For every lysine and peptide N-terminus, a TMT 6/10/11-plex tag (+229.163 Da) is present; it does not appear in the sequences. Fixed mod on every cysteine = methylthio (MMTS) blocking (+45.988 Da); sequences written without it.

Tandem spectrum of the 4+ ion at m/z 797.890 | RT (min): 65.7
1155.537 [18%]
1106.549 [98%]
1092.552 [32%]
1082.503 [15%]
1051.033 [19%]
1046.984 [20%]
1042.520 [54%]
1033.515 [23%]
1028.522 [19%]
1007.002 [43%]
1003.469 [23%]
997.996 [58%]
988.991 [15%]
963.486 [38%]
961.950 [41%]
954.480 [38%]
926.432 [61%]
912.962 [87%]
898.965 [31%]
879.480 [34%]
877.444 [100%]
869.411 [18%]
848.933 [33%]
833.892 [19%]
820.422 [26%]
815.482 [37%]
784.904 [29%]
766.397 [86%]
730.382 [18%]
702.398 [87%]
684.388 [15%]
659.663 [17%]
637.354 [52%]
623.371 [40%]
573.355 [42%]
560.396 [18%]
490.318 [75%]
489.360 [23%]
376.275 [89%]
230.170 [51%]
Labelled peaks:
y1	376.275
y2	490.318
y3	637.354
y4	766.397
y5	879.480
b4	730.382
b11++	833.892
b12++	869.411
b14++	926.432
b15++	961.950
b19++	1155.537
y3-CH4SO	573.355
y4-CH4SO	702.398
y5-CH4SO	815.482
b11-H3PO4++	784.904
b12-H3PO4++	820.422
b13-H3PO4++	848.933
b14-H3PO4++	877.444
b15-H3PO4++	912.962
b16-H3PO4++	963.486
b16-H2O++	1003.469
b17-H3PO4++	1007.002
b17-H2O++	1046.984
b18-H3PO4++	1042.520
b18-H2O++	1082.503
b19-H3PO4++	1106.549
intact tag	230.170
ID: ELEEIS(+79.97)ERLEEAGGATSAQIEM(+15.99)NK
Assignment confidence: confident
Mods: phosphorylation on S6 and oxidation on M22
Formula: C124[13C]8H221N32[15N]2O52PS
Matched intensity: 79%
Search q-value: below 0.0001
Residues whose order the peaks leave open: E1-E4, I5-E11, T16-Q19

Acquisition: Source organism: Mus musculus. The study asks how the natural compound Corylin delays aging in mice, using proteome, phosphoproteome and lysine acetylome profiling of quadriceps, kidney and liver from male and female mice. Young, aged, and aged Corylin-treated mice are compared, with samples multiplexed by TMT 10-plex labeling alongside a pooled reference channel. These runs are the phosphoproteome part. Recorded for this sample: strain: C57BL/6J; material: quadriceps muscle; extract: TiO2 phosphopeptide enrichment (acetyl-lysine flow-through); sex: female; mixed groups: young, aged, aged + Corylin, pooled reference. For digestion, trypsin was used. The data come from Orbitrap Fusion Lumos.